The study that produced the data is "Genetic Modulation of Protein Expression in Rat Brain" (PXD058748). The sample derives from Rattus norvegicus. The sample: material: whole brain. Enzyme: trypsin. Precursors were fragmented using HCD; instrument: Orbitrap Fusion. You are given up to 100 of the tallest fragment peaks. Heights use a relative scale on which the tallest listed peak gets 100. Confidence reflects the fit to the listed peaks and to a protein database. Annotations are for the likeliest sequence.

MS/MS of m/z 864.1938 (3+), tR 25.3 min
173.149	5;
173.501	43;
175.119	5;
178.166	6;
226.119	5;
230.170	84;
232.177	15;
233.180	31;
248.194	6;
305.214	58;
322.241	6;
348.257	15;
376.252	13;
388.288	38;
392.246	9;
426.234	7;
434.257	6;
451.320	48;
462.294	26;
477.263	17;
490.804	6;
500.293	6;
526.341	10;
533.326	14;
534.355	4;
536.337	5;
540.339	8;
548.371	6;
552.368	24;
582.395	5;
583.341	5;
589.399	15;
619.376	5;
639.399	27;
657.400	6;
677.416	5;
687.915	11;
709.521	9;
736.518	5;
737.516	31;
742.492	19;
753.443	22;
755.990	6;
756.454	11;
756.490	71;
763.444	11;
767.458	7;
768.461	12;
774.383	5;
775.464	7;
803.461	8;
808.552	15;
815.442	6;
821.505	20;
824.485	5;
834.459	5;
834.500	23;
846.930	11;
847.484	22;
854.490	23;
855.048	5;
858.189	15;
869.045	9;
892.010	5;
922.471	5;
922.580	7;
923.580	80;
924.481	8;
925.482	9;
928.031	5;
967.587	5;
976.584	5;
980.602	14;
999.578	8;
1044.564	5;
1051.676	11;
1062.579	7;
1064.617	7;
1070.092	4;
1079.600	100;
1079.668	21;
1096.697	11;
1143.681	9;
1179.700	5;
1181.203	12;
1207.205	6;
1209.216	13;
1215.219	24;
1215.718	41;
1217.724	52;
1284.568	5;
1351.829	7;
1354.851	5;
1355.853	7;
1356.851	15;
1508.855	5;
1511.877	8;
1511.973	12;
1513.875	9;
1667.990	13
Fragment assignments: {"y1 +K[TMTpro]": 451.32, "y2 +T": 552.37, "y3 +S": 639.40, "y4 +N": 753.44, "y5 +T": 854.49, "y7 +PQ": 1079.60, "y8++ +K[TMTpro]": 756.45, "y10 +GV": 1667.99, "y10++": 834.50, "y11++ +D": 892.01, "b1 +[TMTpro]-K[TMTpro]": 737.52, "b2 +A": 808.55, "b3 +D": 923.58, "b3++": 462.29, "b4 +G": 980.60, "b4++": 490.80, "b5 +V": 1079.67, "b5++": 540.34, "b6 +K[TMTpro]": 1511.97, "b6++": 756.49, "b8++ +PQ": 869.05, "b10++ +TN": 976.58, "y2-H2O": 534.36, "y7-NH3": 1062.58, "b10-H2O++": 967.59, "a1": 709.52, "a5": 1051.68, "parent-H2O+++": 858.19, "int. PQ": 226.12, "int. GVK[TMTpro]": 589.40, "whole tag": 305.21}
Interpretation: [TMTpro]-K[TMTpro]ADGVK[TMTpro]PQTNSTK[TMTpro] (0.99)
Modifications: a TMTpro tag on the N-terminus, a TMTpro tag on K1, a TMTpro tag on K6 and a TMTpro tag on K13 | Chemical formula: C89[13C]28H200N22[15N]8O33 | Theoretical neutral mass: 2589.5596 Da | Mass error: -0.0 ppm | Matched intensity: 47% | Backbone bonds with an ion: 11 of 12 | Measured neutral mass: 2589.560 Da